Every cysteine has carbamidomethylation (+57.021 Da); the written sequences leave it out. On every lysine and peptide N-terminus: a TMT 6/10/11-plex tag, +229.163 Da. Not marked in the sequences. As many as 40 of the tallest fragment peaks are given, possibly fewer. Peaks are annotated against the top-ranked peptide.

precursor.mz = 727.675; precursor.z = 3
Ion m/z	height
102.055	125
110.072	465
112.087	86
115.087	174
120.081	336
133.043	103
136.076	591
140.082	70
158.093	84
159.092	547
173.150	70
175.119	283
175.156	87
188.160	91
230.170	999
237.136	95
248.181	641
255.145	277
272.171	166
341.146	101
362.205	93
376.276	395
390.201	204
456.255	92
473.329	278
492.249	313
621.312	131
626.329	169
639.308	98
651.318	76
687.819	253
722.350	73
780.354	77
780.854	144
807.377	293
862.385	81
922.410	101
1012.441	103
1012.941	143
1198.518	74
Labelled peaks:
175.119 y1 +R
272.171 y2 +P
621.312 y4 +YW
807.377 y6 +GE
922.410 y7 +N[Deamidated]
1198.518 y9 +FE
390.201 b1 +C
492.249 b6²⁺
687.819 b9²⁺ +FEN[Deamidated]
780.854 b11²⁺ +GE
862.385 b12²⁺ +Y
158.093 y1-NH3
255.145 y2-NH3
626.329 b3-NH3
362.205 a1
341.146 int. PQD
102.055 imm. E
112.087 imm. R-NH3
120.081 imm. F
133.043 imm. C(cam)
136.076 imm. Y
159.092 imm. W
230.170 tag ion
Peptide call: CPRPQDFEN[Deamidated]GEYWPR
Confidence in the match: high
Theoretical neutral mass: 2179.9948 Da; Cleavages seen: 8 of 14; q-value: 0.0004; Precursor neutral mass: 2180.003 Da; Stretches of unproven order: P2-D6, F7-E8, G10-E11

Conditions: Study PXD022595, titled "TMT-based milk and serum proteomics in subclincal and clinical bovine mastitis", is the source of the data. Species: Bos taurus. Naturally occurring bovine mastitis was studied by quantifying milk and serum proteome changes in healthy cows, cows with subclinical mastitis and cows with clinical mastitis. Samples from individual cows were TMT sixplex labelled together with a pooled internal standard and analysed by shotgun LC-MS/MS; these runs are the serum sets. Conditions of this sample: material: serum. The peptides result from digestion with trypsin. Mass spectrometer used: Q Exactive.